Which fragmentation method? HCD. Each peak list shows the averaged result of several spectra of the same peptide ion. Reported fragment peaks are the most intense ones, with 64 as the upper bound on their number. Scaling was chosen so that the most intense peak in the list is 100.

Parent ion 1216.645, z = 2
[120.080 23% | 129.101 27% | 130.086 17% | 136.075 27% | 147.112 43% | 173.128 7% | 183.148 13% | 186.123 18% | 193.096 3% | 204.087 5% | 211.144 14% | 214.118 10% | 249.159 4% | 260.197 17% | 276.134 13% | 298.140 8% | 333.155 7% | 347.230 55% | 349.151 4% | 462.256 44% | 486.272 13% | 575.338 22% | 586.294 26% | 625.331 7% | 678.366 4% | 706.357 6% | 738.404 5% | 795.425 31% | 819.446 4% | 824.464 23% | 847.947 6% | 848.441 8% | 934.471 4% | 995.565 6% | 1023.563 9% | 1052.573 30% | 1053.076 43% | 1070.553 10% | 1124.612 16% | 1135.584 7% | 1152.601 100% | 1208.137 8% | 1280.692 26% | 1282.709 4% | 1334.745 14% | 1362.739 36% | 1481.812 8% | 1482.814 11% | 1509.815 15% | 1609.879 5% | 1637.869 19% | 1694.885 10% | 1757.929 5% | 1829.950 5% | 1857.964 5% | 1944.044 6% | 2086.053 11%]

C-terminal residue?
Residue: lysine (K).

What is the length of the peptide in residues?
21 residues.

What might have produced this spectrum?
1. NVDTRPINLEPIFQGYIDSLK, probability 0.99

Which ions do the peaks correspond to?
y1 +K at 147.112, y2 +L at 260.197, y3 +S at 347.230, y4 +D at 462.256, y5 +I at 575.338, y6 +Y at 738.404, y7 +G at 795.425, y9 +FQ at 1070.553, y11 +PI at 1280.692, y18 2+ at 1052.573, b2 +NV at 214.118, b5 +DTR at 586.294, b9 at 1023.563, b10 +E at 1152.601, b11 2+ +P at 625.331, b12 +I at 1362.739, b13 +F at 1509.815, b14 +Q at 1637.869, b15 +G at 1694.885, b15 2+ at 847.947, b16 +Y at 1857.964, b18 +ID at 2086.053, y1-H2O at 129.101, y1-NH3 at 130.086, b10-NH3 at 1135.584, a2 at 186.123, a9 at 995.565, a10 at 1124.612, a12 at 1334.745, a13 at 1481.812, a14 at 1609.879, a16 at 1829.950, parent-NH3 2+ at 1208.137, PI-CO internal at 183.148, PI internal at 211.144, FQ internal at 276.134, FQG internal at 333.155, QGY internal at 349.151, PIFQ internal at 486.272, PIFQGY internal at 706.357, imm F at 120.080, imm Y at 136.075, b15 2+ isotope at 848.441, y18 2+ isotope at 1053.076, a13 isotope at 1482.814

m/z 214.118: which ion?
m/z 214.118, ion b2, the first 2 residues (NV), charge 1+.